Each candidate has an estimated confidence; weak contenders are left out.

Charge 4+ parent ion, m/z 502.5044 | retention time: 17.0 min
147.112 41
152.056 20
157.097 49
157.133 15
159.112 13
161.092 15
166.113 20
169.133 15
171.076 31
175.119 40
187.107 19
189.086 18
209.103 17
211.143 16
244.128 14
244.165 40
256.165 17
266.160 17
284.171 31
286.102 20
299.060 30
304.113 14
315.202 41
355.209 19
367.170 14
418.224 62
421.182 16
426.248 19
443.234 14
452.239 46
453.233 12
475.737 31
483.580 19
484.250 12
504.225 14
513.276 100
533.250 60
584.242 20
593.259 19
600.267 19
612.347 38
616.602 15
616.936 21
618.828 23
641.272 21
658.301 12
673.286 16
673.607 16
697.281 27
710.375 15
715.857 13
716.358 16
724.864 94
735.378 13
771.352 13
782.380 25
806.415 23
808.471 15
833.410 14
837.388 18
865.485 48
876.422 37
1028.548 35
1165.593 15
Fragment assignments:
- y5, 513.276
- y14(2+), 724.864
- b2, 157.097
- y9, 865.485
- y1, 147.112
- y6, 612.347
- y17(2+), 876.422
- y10, 1028.548
- y2, 284.171
- int. ST-H2O, 171.076
- y15(2+), 782.380
- y12(2+), 618.828
- int. PDAHY, 584.242
- int. STD-H2O, 286.102
- b12(2+), 600.267
- y4, 426.248
- y14(3+), 483.580
- int. VS, 187.107
- y3, 355.209
- int. ST, 189.086
- int. AH, 209.103
- y2-H2O, 266.160
- b3, 256.165
- int. PDAH, 421.182
- y14-NH3(2+), 716.358
- y11, 1165.593
- int. ST-CO, 161.092
- y8, 808.471
- int. STD, 304.113
- int. GVS, 244.128
- int. SAAH, 367.170
- y14-H2O(2+), 715.857
- int. VS-CO, 159.112
- b8, 771.352
Putative peptide: VGVSTDPDAHYGPVVSAAHK
How sure: almost certain, 99%
Precursor mass error: +1.4 ppm
Bond coverage: 15 of 19
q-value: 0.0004
Protein: methylmalonate-semialdehyde dehydrogenase (CoA acylating) (iolA, A0A0H3C960)
Location: 312-331
Protein's organism: Caulobacter vibrioides
Precursor neutral mass: 2005.988 Da
Order taken from the database: V1-G2, S4-T5, P7-D8, P13-V14

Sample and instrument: The sample was taken from Caulobacter vibrioides NA1000. Cells lysed by pressure disruption, TCA/acetone protein precipitation, Lys-C/trypsin digestion, SCX fractionation, Fe-IMAC phosphopeptide enrichment; nano-LC C18 reversed phase, Q Exactive data-dependent MS/MS, positive mode. The sample: strain: NA1000; material: cells; genotype: wild type; time: exponential phase; medium: PYE; extract: SCX fraction, IMAC phosphopeptide enrichment. Proteins were subjected to digestion with trypsin. Tandem mass spectra were obtained on Q Exactive by means of HCD fragmentation.